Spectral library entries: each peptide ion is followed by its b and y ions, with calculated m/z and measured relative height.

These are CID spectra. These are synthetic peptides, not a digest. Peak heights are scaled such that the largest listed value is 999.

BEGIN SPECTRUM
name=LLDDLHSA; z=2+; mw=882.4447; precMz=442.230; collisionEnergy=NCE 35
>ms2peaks
[227.175,310] [b2]
[314.146,30] [y3]
[342.202,50] [b3]
[385.688,20] [y7²⁺]
[397.706,80] [b7²⁺]
[427.230,90] [y4]
[457.229,30] [b4]
[542.257,50] [y5]
[657.284,999] [y6]
[707.372,20] [b6]
[770.368,70] [y7]
END SPECTRUM

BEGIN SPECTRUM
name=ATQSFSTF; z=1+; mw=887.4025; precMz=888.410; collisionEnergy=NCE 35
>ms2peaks
[301.151,38] [b3]
[354.166,211] [y3]
[388.183,135] [b4]
[501.234,115] [y4]
[535.251,960] [b5]
[588.266,307] [y5]
[622.283,615] [b6]
[716.325,365] [y6]
[723.331,999] [b7]
[817.373,58] [y7]
END SPECTRUM

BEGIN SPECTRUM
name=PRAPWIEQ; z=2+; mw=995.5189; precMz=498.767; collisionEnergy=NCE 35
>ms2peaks
[147.076,80] [y1]
[254.161,120] [b2]
[276.119,140] [y2]
[304.669,10] [b5²⁺]
[325.198,60] [b3]
[361.211,80] [b6²⁺]
[389.203,70] [y3]
[422.251,30] [b4]
[425.732,330] [b7²⁺]
[450.240,20] [y7²⁺]
[575.282,30] [y4]
[608.330,320] [b5]
[672.335,70] [y5]
[721.414,999] [b6]
[743.372,110] [y6]
[850.457,879] [b7]
END SPECTRUM

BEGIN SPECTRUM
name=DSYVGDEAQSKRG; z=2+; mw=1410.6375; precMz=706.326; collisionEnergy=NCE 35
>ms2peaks
[360.235,50] [y3]
[366.130,120] [b3]
[388.206,20] [y7²⁺]
[447.267,170] [y4]
[465.198,60] [b4]
[474.231,190] [y9²⁺]
[522.219,30] [b5]
[523.765,420] [y10²⁺]
[575.326,130] [y5]
[590.759,20] [b11²⁺]
[605.297,330] [y11²⁺]
[637.246,80] [b6]
[646.363,280] [y6]
[648.813,899] [y12²⁺]
[668.810,230] [b12²⁺]
[766.289,50] [b7]
[775.406,400] [y7]
[837.326,30] [b8]
[890.433,130] [y8]
[947.454,999] [y9]
[965.385,10] [b9]
[1046.522,210] [y10]
[1209.586,10] [y11]
END SPECTRUM

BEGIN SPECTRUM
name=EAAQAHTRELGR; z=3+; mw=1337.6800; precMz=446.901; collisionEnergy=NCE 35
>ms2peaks
[315.688,71] [y5²⁺]
[366.212,357] [y6²⁺]
[470.260,999] [y8²⁺]
[534.289,214] [y9²⁺]
[569.807,285] [y10²⁺]
END SPECTRUM

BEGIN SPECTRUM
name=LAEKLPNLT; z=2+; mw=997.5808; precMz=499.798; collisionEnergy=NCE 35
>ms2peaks
[185.128,200] [b2]
[233.150,50] [y2]
[314.171,50] [b3]
[347.193,10] [y3]
[383.727,70] [b7²⁺]
[407.737,10] [y7²⁺]
[440.269,999] [b8²⁺]
[442.266,110] [b4]
[443.256,70] [y8²⁺]
[444.245,240] [y4]
[555.350,240] [b5]
[557.329,90] [y5]
[652.403,20] [b6]
[685.424,100] [y6]
[766.446,210] [b7]
[814.467,539] [y7]
[879.530,170] [b8]
[885.504,90] [y8]
END SPECTRUM

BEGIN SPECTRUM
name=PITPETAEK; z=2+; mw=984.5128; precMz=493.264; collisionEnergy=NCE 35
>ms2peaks
[211.144,230] [b2]
[312.192,230] [b3]
[388.195,30] [y7²⁺]
[448.240,40] [y4]
[538.287,20] [b5]
[577.283,10] [y5]
[674.336,480] [y6]
[775.383,999] [y7]
[839.415,30] [b8]
[888.467,50] [y8]
END SPECTRUM